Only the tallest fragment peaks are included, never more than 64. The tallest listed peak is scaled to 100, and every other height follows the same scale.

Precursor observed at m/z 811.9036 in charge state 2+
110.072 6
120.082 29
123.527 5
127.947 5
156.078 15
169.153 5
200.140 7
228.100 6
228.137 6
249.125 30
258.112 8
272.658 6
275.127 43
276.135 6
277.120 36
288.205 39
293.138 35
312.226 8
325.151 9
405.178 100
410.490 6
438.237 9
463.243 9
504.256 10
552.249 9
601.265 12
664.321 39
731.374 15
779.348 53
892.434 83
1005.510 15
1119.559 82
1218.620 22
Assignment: FEQVNLLDSNAVHH
ID confidence: 0.99
Next best: none found
PTMs: none | Calculated mass: 1621.7849 Da | Mass error: +4.8 ppm | Order not shown by the fragments: F1-E2, S9-N10, A11-V12
Assignments:
  110.072 imm(H)
  120.082 imm(F)
  156.078 y1
  200.140 int QV-CO
  228.137 int QV
  249.125 a2
  258.112 int EQ
  275.127 y2-H2O
  277.120 b2
  293.138 y2
  405.178 b3
  463.243 y4
  504.256 b4
  601.265 b5-NH3
  664.321 y6
  731.374 b6
  779.348 y7
  892.434 y8
  1005.510 y9
  1119.559 y10
  1218.620 y11

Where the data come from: The sample analysed here came from Homo sapiens. Fragmented by HCD.